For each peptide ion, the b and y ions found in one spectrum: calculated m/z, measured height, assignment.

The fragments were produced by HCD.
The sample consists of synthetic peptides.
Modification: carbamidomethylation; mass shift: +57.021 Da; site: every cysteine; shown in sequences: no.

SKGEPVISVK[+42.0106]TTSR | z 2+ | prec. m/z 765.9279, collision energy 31
```
'175.119' '4' (y(1))
'216.134' '14' (b(2))
'273.156' '3' (b(3))
'402.198' '21' (b(4))
'464.246' '3' (y(4))
'565.332' '4' (y(10) 2+)
'598.320' '3' (b(6))
'634.352' '6' (y(5))
'711.404' '4' (b(7))
'722.412' '3' (y(13) 2+)
'733.420' '5' (y(6))
'820.452' '27' (y(7))
'933.536' '19' (y(8))
'1032.605' '5' (y(9))
'1129.658' '100' (y(10))
'1258.700' '5' (y(11))
'1315.722' '31' (y(12))
```

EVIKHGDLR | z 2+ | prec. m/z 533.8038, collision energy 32
```
'175.119' '22' (y(1))
'229.118' '24' (b(2))
'288.203' '100' (y(2))
'299.159' '14' (y(5) 2+)
'363.206' '12' (y(6) 2+)
'419.748' '16' (y(7) 2+)
'460.251' '30' (y(4))
'597.310' '79' (y(5))
'725.405' '32' (y(6))
'779.405' '23' (b(7))
'838.489' '19' (y(7))
```

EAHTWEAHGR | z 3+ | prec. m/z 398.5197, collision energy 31
```
'175.119' '31' (y(1))
'185.103' '80' (y(3) 2+)
'201.087' '2' (b(2))
'220.622' '26' (y(4) 2+)
'232.140' '100' (y(2))
'285.143' '3' (y(5) 2+)
'338.146' '17' (b(3))
'369.199' '98' (y(3))
'428.707' '11' (y(7) 2+)
'439.194' '10' (b(4))
'440.236' '80' (y(4))
'497.236' '5' (y(8) 2+)
'569.279' '53' (y(5))
'625.273' '12' (b(5))
'754.315' '3' (b(6))
'755.358' '12' (y(6))
'825.353' '2' (b(7))
'856.406' '12' (y(7))
```

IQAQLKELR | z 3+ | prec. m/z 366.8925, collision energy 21
```
'175.119' '1' (y(1))
'242.150' '9' (b(2))
'288.203' '10' (y(2))
'313.187' '1' (b(3))
'329.716' '2' (y(5) 2+)
'393.745' '2' (y(6) 2+)
'417.246' '8' (y(3))
'429.264' '100' (y(7) 2+)
'441.246' '1' (b(4))
'493.293' '92' (y(8) 2+)
'545.341' '8' (y(4))
'658.425' '8' (y(5))
'786.483' '2' (y(6))
```

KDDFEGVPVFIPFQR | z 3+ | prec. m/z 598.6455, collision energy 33
```
'175.119' '6' (y(1))
'244.129' '3' (b(2))
'274.153' '23' (y(4) 2+)
'303.178' '3' (y(2))
'330.695' '2' (y(5) 2+)
'359.156' '2' (b(3))
'396.182' '2' (b(7) 2+)
'444.709' '5' (b(8) 2+)
'450.246' '7' (y(3))
'502.290' '7' (y(8) 2+)
'506.225' '2' (b(4))
'547.299' '100' (y(4))
'635.267' '3' (b(5))
'660.383' '15' (y(5))
'692.289' '12' (b(6))
'791.357' '38' (b(7))
'807.451' '37' (y(6))
'906.520' '6' (y(7))
'987.478' '12' (b(9))
'1003.572' '8' (y(8))
'1134.547' '8' (b(10))
```